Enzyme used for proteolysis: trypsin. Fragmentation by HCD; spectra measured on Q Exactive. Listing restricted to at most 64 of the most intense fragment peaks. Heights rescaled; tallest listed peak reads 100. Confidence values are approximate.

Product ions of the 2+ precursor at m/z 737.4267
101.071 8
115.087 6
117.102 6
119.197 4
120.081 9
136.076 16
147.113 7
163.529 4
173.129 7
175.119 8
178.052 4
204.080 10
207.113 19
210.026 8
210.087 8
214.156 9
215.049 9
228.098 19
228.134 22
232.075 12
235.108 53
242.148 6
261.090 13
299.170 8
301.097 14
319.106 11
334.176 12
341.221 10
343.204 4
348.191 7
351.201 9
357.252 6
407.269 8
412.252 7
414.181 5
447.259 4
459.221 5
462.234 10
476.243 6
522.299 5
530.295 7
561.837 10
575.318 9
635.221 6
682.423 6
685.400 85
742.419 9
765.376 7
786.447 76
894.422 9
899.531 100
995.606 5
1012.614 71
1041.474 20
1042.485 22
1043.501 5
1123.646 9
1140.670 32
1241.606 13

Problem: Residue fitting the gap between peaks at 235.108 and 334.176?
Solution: A difference of 99.068 is observed; it matches valine (V), residue mass 99.068.

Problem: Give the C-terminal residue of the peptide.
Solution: It is arginine (R).

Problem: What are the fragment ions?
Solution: 175.119 is y(1) | 685.400 is y(7) | 343.204 is y(7)^2 | 786.447 is y(8) | 899.531 is y(9) | 1012.614 is y(10) | 1140.670 is y(11) | 235.108 is b(2) | 334.176 is b(3) | 462.234 is b(4) | 575.318 is b(5) | 1123.646 is y(11)-NH3 | 561.837 is y(11)-H2O^2 | 207.113 is a(2) | 214.156 is QL-CO internal | 228.134 is VQ internal | 242.148 is QL internal | 299.170 is AVQ internal | 341.221 is VQL internal | 412.252 is AVQL internal | 101.071 is imm. Q | 136.076 is imm. Y

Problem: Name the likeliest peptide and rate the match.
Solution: YAVQLLTPASLAAR 99%